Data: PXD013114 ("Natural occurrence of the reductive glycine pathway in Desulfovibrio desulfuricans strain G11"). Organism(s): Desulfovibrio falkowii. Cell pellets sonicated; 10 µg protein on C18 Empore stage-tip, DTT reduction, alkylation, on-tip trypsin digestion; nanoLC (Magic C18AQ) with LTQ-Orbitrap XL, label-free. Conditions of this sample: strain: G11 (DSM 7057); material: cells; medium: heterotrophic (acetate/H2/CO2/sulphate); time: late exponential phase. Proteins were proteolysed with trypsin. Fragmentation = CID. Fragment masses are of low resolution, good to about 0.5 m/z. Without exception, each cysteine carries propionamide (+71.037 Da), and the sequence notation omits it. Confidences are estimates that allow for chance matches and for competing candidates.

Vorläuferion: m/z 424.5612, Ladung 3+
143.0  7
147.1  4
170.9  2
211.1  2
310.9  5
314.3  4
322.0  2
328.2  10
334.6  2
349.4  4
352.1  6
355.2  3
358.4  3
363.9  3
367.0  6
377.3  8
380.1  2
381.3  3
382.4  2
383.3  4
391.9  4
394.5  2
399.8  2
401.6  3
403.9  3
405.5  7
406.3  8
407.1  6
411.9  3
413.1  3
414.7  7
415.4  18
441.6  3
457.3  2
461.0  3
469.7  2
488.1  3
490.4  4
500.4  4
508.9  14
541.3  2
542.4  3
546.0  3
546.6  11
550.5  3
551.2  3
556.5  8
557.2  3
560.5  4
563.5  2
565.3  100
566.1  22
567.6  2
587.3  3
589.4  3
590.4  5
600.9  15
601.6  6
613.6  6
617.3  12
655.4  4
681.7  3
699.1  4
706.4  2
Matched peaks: 147.1 y1, 617.3 y6, 508.9 y9 2+, 565.3 y10 2+, 600.9 y11 2+, 143.0 b2, 655.4 b6, 328.2 b6 2+, 556.5 y10-H2O 2+
Candidates, best first:
1. AAIRNEADNGLK, very high
Modifications: none
Elemental formula: C52H90N18O19
Calculated mass: 1270.6630 Da
Mass error: -0.9 ppm
Share of listed intensity explained: 42%
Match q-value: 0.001
Protein match: Peptidyl-prolyl cis-trans isomerase (Defa_17950, A0ABQ0E9F6)
Position in protein: 101-112
Precursor neutral mass: 1270.662 Da
Order not shown by the fragments: R4-E6, A7-L11